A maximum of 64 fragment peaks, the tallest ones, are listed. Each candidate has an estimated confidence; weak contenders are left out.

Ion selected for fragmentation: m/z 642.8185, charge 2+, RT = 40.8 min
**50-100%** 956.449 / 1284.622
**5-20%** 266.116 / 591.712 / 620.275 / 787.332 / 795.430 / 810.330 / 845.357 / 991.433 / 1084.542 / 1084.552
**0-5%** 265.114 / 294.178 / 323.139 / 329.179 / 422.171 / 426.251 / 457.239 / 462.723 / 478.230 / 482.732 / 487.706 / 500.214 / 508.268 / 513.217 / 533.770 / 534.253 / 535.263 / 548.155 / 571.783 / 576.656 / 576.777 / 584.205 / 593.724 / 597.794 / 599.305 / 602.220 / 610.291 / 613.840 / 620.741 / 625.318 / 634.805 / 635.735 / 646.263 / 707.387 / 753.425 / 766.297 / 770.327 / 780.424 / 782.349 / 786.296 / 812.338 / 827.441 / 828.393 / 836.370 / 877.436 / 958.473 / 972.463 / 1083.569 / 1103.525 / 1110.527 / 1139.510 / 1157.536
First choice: AEKPESWYFK
Estimated confidence: 0.90
Chemical formula: C62H85N13O17; Precursor error: +3.0 ppm; Backbone bonds with an ion: 4 of 9; Residues whose order the peaks leave open: A1-E2, P4-W7, F9-K10
Assigned peaks:
| m/z | ion |
|---|---|
| 1284.62 | p |
| 956.45 | y_7 |
| 1084.54 | y_8 |
| 991.43 | b_8 |
| 533.77 | y_8-18^2+ |
| 534.25 | y_8-17^2+ |
| 294.18 | y_2 |
| 487.71 | b_8-17^2+ |
| 329.18 | b_3 |
| 457.24 | y_3 |
| 828.39 | b_7 |

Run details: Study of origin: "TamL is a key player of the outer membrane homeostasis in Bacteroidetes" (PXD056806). In terms of species, the sample is from Flavobacterium johnsoniae. Sample details: medium: CYE medium. Digested with trypsin. Data were collected on timsTOF Pro.